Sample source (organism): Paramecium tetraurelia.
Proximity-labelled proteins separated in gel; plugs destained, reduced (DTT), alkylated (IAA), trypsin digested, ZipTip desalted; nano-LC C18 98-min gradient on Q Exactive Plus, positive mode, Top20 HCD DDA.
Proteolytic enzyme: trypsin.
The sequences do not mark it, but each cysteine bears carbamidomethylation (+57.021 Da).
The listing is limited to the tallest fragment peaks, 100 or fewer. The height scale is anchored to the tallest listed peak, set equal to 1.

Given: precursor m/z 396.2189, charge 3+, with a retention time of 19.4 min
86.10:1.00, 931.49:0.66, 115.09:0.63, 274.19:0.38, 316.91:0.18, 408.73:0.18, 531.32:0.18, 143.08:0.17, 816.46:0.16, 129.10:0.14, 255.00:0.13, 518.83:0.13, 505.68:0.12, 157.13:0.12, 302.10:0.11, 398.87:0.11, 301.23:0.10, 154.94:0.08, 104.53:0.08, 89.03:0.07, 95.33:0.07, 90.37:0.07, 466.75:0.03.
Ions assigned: 274.19 [y2] | 531.32 [y4] | 816.46 [y7] | 408.73 [y7^2+] | 931.49 [y8] | 143.08 [b2] | 115.09 [a2] | 86.10 [imm L/I]
Putative IDs:
1. AAIDGEVKEVR (0.99)
Modified residues: none; Calculated mass: 1185.6354 Da; Cleavages seen: 5 of 10; From protein: Uncharacterized protein (GSPATT00001876001, A0D718); Location: 638-648; Organism: Paramecium tetraurelia; Order taken from the database: G5-V7, K8-E9, V10-R11